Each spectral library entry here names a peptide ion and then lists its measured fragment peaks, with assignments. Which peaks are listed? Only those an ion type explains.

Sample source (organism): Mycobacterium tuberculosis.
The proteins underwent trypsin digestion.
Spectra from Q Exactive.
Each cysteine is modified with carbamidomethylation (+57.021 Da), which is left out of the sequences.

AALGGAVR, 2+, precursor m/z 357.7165
175.121 26 y1
257.161 14 y2-NH3
402.246 19 y4
459.265 100 y5
572.350 25 y6
Probability correct: 99%

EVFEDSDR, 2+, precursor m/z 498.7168
175.118 67 y1
201.122 100 a2
377.179 57 y3
492.202 71 y4
621.243 48 y5
768.306 57 y6
Probability correct: 99%